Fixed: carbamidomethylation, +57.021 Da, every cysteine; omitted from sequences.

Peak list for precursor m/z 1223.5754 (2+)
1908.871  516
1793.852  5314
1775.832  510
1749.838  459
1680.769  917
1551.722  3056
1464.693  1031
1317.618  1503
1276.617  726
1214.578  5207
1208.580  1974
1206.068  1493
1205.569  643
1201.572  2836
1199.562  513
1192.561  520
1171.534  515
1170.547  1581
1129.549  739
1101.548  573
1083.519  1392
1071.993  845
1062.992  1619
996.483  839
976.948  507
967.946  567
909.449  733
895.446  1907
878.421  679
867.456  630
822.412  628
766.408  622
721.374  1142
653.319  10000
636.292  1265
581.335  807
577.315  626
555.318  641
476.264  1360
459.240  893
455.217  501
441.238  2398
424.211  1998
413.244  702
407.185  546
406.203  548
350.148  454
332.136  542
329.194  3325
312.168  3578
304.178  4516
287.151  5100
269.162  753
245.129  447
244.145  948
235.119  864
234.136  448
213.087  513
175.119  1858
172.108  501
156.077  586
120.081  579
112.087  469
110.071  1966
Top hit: FRHPDLESFFSSSSTGSTFPGR, probability 0.99
Formula: C109H156N30O35
Calculated mass: 2445.1349 Da
Intensity explained: 83%
Bond coverage: 18 of 21
Protein match: Fibrinogen alpha chain (FGA, A0A6J2DLB9)
Residues: 522-543
Fragment annotation:
175.119  y1
329.194  y3
476.264  y4
577.315  y5
721.374  y7
822.412  y8
909.449  y9
996.483  y10
1083.519  y11
1170.547  y12
1317.618  y13
1464.693  y14
1551.722  y15
1680.769  y16
1793.852  y17
1908.871  y18
1071.993  y20²⁺
304.178  b2
441.238  b3
653.319  b5
766.408  b6
895.446  b7
1129.549  b9
1276.617  b10
312.168  y3-NH3
459.240  y4-NH3
1775.832  y17-H2O
1062.992  y20-H2O²⁺
287.151  b2-NH3
424.211  b3-NH3
636.292  b5-NH3
878.421  b7-NH3
976.948  b18-H2O²⁺
413.244  a3
867.456  a7
1101.548  a9
1214.578  prec-H2O²⁺
213.087  PD internal
235.119  HP internal
245.129  FP internal
350.148  HPD internal
455.217  PDLE internal
110.071  imm. H
112.087  imm. R-NH3
120.081  imm. F

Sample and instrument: Origin (species): Zalophus californianus. Conditions of this sample: material: plasma, undepleted. Peptides were produced with trypsin as the protease. The measurements were made on Orbitrap Fusion Lumos.